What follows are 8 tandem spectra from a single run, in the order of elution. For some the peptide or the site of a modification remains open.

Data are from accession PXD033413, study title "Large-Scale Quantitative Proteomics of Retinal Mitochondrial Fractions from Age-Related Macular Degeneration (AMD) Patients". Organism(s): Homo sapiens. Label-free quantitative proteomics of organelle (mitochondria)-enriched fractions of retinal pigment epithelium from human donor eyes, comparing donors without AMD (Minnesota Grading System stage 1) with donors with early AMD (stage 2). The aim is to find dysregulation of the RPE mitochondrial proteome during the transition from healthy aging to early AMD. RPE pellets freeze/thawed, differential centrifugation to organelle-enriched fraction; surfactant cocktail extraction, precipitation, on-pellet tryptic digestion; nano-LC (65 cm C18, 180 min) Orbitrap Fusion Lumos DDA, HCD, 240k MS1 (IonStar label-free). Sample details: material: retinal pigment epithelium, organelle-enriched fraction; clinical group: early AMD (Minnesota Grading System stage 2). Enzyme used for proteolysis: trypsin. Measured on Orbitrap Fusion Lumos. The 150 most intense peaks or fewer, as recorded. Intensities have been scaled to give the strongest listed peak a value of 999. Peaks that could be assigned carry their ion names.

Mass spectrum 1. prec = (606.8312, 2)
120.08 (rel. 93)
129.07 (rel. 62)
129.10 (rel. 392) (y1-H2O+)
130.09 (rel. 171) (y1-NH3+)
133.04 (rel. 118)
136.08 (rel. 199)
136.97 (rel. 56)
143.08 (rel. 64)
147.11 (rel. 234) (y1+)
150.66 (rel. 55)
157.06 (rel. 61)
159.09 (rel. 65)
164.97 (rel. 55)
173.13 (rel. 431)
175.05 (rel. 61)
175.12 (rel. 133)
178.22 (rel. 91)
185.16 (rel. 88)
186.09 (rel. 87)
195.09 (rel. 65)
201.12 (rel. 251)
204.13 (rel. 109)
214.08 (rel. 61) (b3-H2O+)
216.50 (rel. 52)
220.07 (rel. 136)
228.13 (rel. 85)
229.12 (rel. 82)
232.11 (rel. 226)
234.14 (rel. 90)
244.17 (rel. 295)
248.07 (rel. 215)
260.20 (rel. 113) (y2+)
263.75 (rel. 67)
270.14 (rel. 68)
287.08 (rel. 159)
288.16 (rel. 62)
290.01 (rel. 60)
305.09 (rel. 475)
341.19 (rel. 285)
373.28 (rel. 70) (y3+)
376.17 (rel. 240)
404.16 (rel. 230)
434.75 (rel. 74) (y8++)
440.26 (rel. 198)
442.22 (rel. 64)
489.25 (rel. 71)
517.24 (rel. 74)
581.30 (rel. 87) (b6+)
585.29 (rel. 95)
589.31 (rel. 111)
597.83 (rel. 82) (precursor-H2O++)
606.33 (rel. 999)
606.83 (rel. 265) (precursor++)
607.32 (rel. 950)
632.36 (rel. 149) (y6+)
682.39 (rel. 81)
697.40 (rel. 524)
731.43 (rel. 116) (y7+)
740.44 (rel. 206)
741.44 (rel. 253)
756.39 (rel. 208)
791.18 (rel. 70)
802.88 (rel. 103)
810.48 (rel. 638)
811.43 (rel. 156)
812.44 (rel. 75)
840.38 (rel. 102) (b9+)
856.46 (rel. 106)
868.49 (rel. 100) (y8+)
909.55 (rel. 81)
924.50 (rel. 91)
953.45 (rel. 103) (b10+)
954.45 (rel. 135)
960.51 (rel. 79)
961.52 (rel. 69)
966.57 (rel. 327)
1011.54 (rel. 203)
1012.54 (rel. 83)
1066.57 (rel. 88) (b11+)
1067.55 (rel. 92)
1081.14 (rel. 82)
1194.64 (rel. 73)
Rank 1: GSSLHVGSDLLK
ID confidence: probable
Share of listed intensity explained: 16%
Cleavages seen: 6 of 11

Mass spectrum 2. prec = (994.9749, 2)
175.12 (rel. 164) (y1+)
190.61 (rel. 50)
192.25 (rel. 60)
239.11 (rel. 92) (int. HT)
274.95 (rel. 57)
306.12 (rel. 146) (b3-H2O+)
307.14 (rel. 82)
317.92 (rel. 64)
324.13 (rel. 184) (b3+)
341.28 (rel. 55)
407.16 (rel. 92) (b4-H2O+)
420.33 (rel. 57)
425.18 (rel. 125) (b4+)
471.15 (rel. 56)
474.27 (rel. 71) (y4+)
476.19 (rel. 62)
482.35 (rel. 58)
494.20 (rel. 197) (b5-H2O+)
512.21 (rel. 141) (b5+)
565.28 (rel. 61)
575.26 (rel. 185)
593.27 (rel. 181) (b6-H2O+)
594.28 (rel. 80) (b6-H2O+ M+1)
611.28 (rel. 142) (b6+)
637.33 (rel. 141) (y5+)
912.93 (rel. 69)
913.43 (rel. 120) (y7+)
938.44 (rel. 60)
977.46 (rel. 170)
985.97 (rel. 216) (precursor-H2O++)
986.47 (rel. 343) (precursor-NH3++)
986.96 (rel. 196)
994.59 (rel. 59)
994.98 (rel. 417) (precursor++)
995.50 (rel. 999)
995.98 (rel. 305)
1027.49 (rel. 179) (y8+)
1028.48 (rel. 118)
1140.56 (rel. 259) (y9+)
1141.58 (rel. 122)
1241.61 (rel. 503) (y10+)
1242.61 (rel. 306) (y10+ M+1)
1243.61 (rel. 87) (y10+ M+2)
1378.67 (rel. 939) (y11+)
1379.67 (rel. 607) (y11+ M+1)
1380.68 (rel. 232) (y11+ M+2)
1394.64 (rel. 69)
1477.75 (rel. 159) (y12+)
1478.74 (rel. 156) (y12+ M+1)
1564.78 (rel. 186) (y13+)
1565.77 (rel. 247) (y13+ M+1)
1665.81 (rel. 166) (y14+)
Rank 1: EGHTSVHTLNFEYAVER
ID confidence: confident
Share of listed intensity explained: 70%
Cleavages seen: 11 of 16

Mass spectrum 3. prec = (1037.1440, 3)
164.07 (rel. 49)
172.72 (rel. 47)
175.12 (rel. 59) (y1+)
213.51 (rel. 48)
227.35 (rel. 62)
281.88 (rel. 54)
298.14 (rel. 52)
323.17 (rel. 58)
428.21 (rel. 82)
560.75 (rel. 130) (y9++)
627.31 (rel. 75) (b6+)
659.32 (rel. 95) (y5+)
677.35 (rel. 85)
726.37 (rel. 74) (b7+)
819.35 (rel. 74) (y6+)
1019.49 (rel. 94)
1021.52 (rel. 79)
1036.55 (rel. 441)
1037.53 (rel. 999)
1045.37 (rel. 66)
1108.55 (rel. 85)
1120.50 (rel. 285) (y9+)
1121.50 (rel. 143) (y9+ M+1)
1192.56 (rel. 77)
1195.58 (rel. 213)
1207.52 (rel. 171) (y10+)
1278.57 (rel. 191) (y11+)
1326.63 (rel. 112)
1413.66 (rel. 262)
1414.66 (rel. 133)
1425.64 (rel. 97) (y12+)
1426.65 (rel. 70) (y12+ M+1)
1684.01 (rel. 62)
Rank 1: TLSTHSVPNISGATC[Carbamidomethyl]SAFASPFGC[Carbamidomethyl]PYSHR
ID confidence: probable
Share of listed intensity explained: 32%
Cleavages seen: 9 of 28

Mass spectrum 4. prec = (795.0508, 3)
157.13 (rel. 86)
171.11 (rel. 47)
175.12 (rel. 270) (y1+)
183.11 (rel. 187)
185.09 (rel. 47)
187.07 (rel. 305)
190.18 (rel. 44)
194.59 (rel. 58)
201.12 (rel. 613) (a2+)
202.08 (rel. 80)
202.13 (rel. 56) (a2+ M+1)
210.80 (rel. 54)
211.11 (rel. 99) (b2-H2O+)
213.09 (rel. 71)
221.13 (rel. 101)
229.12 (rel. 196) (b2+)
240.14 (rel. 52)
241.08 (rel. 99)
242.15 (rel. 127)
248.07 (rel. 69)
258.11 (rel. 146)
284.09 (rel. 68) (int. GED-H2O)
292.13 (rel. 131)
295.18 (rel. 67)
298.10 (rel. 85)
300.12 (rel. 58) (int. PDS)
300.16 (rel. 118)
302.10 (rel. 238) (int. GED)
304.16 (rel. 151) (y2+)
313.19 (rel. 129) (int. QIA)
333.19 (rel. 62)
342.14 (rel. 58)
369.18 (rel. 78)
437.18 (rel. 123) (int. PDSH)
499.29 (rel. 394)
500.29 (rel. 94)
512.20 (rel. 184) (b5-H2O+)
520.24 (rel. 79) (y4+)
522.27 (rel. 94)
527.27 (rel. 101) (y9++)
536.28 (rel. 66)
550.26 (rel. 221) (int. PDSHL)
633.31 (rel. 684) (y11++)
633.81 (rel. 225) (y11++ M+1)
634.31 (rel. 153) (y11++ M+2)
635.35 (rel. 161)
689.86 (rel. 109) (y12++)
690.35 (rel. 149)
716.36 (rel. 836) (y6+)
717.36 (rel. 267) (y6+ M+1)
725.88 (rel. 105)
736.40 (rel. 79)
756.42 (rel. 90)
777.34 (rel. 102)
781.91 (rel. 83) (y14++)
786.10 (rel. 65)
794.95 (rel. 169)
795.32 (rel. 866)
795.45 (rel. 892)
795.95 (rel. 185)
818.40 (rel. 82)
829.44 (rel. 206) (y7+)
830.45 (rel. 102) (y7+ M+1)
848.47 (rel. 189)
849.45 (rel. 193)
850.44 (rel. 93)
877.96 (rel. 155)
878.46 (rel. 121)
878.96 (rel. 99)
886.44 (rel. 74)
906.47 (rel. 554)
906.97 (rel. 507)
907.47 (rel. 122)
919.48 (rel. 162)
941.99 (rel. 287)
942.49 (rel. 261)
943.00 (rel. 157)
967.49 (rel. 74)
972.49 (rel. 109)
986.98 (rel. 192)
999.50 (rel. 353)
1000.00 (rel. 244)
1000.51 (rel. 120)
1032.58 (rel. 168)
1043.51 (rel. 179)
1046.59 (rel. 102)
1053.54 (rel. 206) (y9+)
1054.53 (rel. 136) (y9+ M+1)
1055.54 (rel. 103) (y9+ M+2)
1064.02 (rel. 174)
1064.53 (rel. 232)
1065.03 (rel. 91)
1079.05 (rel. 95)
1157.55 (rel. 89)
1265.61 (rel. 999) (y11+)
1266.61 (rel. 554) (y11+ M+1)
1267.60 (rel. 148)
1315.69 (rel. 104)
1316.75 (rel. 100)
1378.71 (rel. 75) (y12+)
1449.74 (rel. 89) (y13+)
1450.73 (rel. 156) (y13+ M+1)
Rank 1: EVGEDYQIAIPDSHLPVSEER
ID confidence: confident
Share of listed intensity explained: 40%
Cleavages seen: 11 of 20

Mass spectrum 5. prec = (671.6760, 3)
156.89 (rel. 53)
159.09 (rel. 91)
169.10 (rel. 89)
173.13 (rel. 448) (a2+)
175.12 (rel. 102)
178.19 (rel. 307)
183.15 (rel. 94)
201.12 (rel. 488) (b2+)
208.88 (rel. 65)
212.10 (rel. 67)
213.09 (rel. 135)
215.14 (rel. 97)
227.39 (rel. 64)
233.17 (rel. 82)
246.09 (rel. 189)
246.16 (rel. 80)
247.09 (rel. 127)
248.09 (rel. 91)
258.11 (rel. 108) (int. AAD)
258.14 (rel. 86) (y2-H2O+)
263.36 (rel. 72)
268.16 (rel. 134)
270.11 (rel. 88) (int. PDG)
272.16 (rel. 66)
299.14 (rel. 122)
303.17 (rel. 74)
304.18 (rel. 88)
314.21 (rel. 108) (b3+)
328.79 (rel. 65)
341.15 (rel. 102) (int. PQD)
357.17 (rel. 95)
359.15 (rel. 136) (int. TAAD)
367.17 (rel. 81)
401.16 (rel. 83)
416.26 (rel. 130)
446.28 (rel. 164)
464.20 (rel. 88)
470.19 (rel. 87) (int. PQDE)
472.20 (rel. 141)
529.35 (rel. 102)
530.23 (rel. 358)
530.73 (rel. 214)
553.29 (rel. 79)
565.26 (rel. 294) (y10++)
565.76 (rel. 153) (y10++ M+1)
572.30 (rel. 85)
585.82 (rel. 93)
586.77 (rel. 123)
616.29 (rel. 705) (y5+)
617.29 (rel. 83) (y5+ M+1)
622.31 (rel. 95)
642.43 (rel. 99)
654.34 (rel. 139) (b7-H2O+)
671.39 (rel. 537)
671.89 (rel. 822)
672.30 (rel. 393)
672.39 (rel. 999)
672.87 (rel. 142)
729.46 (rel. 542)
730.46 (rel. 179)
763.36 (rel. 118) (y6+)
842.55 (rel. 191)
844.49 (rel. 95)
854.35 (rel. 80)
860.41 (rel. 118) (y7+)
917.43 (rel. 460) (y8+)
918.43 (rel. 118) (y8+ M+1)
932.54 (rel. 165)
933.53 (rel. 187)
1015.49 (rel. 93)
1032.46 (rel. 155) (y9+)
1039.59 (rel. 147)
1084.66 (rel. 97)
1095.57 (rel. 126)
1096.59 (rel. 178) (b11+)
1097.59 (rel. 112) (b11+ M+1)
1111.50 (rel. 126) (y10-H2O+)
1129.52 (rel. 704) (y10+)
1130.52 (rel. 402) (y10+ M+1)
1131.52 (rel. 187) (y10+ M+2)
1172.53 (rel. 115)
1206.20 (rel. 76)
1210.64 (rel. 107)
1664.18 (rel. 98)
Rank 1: TVLTAADVLPDGPFPQDEK
ID confidence: probable
Share of listed intensity explained: 37%
Cleavages seen: 8 of 18

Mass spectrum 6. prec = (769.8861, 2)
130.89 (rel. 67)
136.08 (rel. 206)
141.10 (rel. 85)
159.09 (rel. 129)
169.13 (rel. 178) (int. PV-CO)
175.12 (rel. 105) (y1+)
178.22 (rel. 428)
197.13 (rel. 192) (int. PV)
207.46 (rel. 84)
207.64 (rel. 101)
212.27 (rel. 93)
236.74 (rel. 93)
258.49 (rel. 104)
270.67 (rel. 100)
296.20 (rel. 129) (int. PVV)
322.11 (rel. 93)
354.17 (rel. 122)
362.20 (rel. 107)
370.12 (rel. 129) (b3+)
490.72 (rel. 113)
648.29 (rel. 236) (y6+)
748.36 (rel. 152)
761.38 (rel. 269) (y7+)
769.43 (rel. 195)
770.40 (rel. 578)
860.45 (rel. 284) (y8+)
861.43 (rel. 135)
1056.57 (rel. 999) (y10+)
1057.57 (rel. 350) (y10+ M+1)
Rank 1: [Gln->pyro-Glu]-QEEIPVVIAASEDR
ID confidence: probable
Share of listed intensity explained: 49%
Cleavages seen: 6 of 13

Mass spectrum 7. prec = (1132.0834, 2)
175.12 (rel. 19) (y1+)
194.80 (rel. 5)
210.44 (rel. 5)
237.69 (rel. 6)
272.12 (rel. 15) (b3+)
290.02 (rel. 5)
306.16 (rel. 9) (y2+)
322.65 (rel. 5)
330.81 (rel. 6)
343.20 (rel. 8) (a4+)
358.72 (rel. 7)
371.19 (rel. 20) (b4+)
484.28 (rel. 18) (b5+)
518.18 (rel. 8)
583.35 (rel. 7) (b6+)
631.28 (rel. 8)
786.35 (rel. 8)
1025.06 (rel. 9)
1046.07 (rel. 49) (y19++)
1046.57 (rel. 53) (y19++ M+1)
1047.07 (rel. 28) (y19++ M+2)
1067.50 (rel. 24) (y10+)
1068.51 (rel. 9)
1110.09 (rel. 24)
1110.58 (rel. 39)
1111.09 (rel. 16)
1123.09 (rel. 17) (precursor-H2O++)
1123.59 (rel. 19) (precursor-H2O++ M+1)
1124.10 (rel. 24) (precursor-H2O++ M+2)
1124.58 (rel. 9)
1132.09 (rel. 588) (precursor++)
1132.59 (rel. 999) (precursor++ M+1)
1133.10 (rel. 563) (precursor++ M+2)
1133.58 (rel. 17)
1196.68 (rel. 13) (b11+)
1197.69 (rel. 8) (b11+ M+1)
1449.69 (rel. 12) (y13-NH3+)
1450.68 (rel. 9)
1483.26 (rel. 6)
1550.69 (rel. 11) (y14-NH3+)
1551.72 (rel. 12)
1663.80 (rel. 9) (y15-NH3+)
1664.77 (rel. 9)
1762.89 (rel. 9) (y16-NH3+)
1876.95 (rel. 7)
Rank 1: GDVVIVLTGWRPGSGFTNTMR
ID confidence: probable
Share of listed intensity explained: 92%
Cleavages seen: 8 of 20

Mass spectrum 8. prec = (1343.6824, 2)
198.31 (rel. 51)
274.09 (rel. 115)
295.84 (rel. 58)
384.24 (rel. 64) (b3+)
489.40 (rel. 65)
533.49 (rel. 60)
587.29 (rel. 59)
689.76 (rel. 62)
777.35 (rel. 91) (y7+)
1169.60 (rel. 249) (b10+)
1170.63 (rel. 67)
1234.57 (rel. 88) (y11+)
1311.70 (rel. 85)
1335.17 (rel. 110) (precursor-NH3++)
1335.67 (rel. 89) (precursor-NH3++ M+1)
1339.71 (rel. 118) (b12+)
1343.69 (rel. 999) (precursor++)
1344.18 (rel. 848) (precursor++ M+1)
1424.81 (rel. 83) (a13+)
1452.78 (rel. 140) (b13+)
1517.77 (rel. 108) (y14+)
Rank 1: RVQQMIGQIDGLISQLEMDQQAGK
ID confidence: possible